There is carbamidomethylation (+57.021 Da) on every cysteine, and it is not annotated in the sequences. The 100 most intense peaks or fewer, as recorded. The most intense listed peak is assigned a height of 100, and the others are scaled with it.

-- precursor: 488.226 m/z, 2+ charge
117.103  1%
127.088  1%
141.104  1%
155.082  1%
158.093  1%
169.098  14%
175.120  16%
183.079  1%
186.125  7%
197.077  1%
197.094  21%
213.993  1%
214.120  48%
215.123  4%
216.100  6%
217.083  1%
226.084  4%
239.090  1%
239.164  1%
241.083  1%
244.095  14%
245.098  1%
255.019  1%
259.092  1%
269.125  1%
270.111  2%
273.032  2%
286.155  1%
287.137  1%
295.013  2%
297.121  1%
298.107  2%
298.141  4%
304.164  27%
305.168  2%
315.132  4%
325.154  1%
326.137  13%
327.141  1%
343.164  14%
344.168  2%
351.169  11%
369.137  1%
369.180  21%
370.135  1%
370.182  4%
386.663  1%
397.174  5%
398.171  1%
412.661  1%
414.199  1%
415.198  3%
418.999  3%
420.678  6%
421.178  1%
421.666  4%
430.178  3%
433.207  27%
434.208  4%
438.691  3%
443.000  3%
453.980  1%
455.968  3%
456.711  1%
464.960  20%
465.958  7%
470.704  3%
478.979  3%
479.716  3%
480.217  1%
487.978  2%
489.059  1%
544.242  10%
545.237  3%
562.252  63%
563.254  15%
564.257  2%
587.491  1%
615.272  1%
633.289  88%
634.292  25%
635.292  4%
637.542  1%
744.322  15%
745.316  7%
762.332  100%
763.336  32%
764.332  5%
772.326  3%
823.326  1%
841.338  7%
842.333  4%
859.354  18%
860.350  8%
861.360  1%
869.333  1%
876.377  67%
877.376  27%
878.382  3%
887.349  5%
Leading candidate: VNEAEEER
Estimated probability: 0.99
Mods: none
Elemental formula: C38H62N12O18
Calculated mass: 974.4305 Da
Protein: SH3 domain-binding protein 5-like (SH3BP5L, Q7L8J4)
Precursor neutral mass: 974.437 Da
Peaks accounted for:
| m/z | ion |
|---|---|
| 158.093 | y1-NH3+ |
| 175.120 | y1+ |
| 186.125 | a2+ |
| 197.094 | b2-NH3+ |
| 214.120 | b2+ |
| 215.123 | b2+ 13C |
| 216.100 | internal NE-CO |
| 226.084 | internal NE-H2O |
| 241.083 | internal EE-H2O |
| 244.095 | internal NE |
| 245.098 | internal NE 13C |
| 259.092 | internal EE |
| 286.155 | y2-H2O+ |
| 287.137 | y2-NH3+ |
| 297.121 | internal NEA-H2O |
| 304.164 | y2+ |
| 305.168 | y2+ 13C |
| 315.132 | internal NEA |
| 325.154 | b3-H2O+ |
| 326.137 | b3-NH3+ |
| 327.141 | b3-NH3+ 13C |
| 343.164 | b3+ |
| 344.168 | b3+ 13C |
| 397.174 | b4-NH3+ |
| 414.199 | b4+ |
| 415.198 | y3-H2O+ |
| 430.178 | y7-NH3++ |
| 433.207 | y3+ |
| 434.208 | y3+ 13C |
| 438.691 | y7++ |
| 479.716 | p-NH3++ |
| 480.217 | p-NH3++ 13C |
| 544.242 | y4-H2O+ |
| 562.252 | y4+ |
| 563.254 | y4+ 13C |
| 564.257 | y4+ 13C2 |
| 615.272 | y5-H2O+ |
| 633.289 | y5+ |
| 634.292 | y5+ 13C |
| 635.292 | y5+ 13C2 |
| 744.322 | y6-H2O+ |
| 762.332 | y6+ |
| 763.336 | y6+ 13C |
| 764.332 | y6+ 13C2 |
| 859.354 | y7-NH3+ |
| 876.377 | y7+ |
| 877.376 | y7+ 13C |
| 878.382 | y7+ 13C2 |

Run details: The sample was taken from Homo sapiens. The digesting enzyme was trypsin. The fragmentation method was HCD.